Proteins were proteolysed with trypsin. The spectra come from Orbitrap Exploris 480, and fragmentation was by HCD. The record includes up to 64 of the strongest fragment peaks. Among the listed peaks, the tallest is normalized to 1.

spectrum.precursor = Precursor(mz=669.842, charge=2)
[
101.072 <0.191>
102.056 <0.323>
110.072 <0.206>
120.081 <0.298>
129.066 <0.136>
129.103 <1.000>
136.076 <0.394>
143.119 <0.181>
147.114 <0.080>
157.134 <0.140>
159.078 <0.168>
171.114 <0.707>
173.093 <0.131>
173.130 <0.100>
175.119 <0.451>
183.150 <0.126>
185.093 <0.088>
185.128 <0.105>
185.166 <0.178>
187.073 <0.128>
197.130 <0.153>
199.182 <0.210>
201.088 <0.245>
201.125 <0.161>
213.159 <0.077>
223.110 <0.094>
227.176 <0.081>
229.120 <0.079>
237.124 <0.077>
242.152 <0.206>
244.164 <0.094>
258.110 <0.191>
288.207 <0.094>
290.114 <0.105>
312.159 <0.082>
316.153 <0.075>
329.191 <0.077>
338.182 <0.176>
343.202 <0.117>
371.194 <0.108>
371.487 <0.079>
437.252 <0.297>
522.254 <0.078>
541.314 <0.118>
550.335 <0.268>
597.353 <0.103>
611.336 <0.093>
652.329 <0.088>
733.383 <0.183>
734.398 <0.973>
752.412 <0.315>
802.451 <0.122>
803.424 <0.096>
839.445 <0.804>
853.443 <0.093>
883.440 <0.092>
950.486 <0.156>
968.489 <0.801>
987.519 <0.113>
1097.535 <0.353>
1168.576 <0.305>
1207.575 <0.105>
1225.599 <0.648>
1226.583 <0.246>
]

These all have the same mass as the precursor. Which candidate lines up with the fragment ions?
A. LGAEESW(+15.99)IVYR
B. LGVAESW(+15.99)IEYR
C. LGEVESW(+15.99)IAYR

Option A: LGAEESW(+15.99)IVYR.

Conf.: 0.90
Fragment ions: y6 839.45; y7 968.49; b2 171.11; y10 1225.60; y1 175.12; imm Y 136.08; y8 1097.54; imm E 102.06; y5 752.41; y9 1168.58; y3 437.25; y4 550.34; int. AE 201.09; b3 242.15; int. GAE 258.11; int. GA-CO 101.07; a2 143.12; int. IV-CO 185.17; y2 338.18; y7-H2O 950.49; int. GA 129.07; int. AE-CO 173.09; a4 343.20; b4 371.19; y10-H2O 1207.58; int. SW(+15.99) 290.11; int. IV 213.16